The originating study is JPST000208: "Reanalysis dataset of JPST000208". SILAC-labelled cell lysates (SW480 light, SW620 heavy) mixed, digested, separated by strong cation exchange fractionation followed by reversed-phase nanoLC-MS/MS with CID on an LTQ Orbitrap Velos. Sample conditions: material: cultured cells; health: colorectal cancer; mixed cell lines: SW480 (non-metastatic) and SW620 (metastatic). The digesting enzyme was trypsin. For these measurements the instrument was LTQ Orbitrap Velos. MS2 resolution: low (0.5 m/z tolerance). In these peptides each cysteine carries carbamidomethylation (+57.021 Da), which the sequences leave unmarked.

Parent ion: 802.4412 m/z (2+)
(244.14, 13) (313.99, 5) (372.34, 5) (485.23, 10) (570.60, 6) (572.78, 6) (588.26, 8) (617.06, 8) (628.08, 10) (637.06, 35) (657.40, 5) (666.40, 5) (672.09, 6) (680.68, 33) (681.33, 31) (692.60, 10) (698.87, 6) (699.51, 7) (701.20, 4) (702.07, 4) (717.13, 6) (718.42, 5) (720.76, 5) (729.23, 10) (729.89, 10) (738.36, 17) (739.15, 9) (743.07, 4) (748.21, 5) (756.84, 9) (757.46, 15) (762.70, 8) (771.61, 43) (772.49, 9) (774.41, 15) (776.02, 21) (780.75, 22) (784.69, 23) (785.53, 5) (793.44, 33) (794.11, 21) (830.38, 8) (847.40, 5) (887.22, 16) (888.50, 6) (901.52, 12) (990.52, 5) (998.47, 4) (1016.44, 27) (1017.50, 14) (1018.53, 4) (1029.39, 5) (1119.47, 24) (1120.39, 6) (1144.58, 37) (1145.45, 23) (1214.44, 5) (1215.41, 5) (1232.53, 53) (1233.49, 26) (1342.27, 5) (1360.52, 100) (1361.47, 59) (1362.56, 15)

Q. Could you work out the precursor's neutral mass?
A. By the relation M = (m/z − 1.00728) × 2, M is 1602.868 Da.

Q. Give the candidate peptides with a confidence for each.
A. TTEKKELCELKPK (0.99)

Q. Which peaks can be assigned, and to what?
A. 1360.52 b11, 1361.47 b11 isotope, 1232.53 b10, 1144.58 y9, 637.06 y10++, 793.44 precursor-H2O++, 680.68 b11++, 1016.44 y8, 1233.49 b10 isotope, 1119.47 b9, 1145.45 y9 isotope, 774.41 y6, 1017.50 y8 isotope, 244.14 y2, 485.23 y4, 588.26 b5, 830.38 b7, 1120.39 b9 isotope, 572.78 y9++, 372.34 y3, 990.52 b8, 313.99 b3-H2O, 1214.44 b10-H2O, 998.47 y8-H2O

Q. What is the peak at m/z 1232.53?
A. The peak at m/z 1232.53 belongs to b10, i.e. the first 10 residues (TTEKKELCEL), charge 1+.

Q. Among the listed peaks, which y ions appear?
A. y2, y3, y4, y6, y8, y9 and y10.

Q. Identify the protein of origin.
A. Cysteine and histidine-rich domain-containing protein 1 (CHORDC1, Q9UHD1), residues 79 to 91.